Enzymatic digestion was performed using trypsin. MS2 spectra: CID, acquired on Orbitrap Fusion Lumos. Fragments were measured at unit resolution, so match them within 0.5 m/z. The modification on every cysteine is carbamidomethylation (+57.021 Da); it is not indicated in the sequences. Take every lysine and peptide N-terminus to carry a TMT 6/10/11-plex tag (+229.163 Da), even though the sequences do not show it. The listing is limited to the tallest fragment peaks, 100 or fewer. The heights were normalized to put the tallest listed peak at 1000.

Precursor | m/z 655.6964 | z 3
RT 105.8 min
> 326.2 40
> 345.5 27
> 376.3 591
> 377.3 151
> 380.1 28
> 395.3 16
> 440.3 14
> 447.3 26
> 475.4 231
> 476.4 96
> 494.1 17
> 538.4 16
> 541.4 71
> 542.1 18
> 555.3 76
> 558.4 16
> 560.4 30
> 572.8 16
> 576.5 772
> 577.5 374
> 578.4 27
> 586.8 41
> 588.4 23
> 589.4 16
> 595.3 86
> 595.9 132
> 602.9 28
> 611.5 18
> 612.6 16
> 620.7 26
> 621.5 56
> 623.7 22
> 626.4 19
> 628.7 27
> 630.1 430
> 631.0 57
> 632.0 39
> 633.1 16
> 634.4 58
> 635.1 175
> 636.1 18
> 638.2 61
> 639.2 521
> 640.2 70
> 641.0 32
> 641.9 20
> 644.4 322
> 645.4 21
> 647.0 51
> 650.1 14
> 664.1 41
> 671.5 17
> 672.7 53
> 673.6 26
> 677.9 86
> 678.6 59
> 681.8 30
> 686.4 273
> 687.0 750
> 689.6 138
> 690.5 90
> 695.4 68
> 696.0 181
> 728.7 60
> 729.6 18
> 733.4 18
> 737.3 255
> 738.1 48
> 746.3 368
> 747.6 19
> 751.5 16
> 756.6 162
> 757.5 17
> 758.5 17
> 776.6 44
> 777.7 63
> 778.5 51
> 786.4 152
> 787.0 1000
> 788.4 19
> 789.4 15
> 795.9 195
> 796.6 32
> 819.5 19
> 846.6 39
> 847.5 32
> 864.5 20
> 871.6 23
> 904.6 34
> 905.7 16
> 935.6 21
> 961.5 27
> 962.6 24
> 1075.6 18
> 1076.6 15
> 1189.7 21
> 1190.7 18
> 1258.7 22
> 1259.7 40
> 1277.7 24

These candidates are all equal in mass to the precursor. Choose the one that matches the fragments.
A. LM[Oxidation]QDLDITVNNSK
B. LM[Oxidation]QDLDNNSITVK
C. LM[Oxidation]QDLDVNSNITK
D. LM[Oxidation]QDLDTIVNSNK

Choice B (LM[Oxidation]QDLDNNSITVK).

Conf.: 99%
Peak annotations: 376.3 -> y1+; 475.4 -> y2+; 576.5 -> y3+; 689.6 -> y4+; 776.6 -> y5+; 560.4 -> y8++; 846.6 -> b5+; 961.5 -> b6+; 1189.7 -> b8+; 595.3 -> b8++; 639.2 -> b9++; 695.4 -> b10++; 746.3 -> b11++; 795.9 -> b12++; 1258.7 -> b9-H2O+; 630.1 -> b9-H2O++; 686.4 -> b10-H2O++; 786.4 -> b12-H2O++; 737.3 -> b11-H2O++ or b11-NH3++; 377.3 -> y1+ isotope; 476.4 -> y2+ isotope; 577.5 -> y3+ isotope; 1190.7 -> b8+ isotope